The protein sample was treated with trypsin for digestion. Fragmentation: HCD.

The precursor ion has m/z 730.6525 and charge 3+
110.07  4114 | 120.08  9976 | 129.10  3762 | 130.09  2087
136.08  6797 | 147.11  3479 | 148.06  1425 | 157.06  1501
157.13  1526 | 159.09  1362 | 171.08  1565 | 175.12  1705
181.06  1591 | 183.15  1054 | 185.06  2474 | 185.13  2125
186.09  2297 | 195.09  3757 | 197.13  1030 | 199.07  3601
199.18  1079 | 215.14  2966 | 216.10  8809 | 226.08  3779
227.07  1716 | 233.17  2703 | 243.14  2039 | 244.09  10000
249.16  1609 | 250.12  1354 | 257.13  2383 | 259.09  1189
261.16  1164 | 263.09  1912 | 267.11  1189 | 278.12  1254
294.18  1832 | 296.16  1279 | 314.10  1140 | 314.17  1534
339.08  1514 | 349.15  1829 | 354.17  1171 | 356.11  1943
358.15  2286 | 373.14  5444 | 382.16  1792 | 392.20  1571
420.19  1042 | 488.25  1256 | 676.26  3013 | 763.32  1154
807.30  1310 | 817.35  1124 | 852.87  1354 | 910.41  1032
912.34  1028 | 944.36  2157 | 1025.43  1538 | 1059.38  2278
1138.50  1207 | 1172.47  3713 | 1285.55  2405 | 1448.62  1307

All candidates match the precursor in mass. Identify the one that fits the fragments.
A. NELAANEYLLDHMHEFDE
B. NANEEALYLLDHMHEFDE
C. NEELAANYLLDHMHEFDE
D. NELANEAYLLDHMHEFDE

C, peptide NEELAANYLLDHMHEFDE.

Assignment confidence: 0.99
Peak labels: 110.07 (immonium H), 120.08 (immonium F), 136.08 (immonium Y), 148.06 (y1), 157.13 (internal LA-CO), 185.13 (internal LA), 186.09 (internal AN), 215.14 (internal EL-CO), 216.10 (a2), 226.08 (b2-H2O), 227.07 (b2-NH3), 243.14 (internal EL), 244.09 (b2), 250.12 (internal NY-CO), 257.13 (internal AAN), 259.09 (internal EE), 263.09 (y2), 267.11 (internal HE), 278.12 (internal NY), 296.16 (internal ELA-H2O), 314.17 (internal ELA), 349.15 (internal ANY), 356.11 (b3-NH3), 373.14 (b3), 420.19 (internal AANY), 676.26 (y5), 807.30 (y6), 817.35 (y13++), 852.87 (y14++), 944.36 (y7), 1059.38 (y8), 1172.47 (y9), 1285.55 (y10), 1448.62 (y11)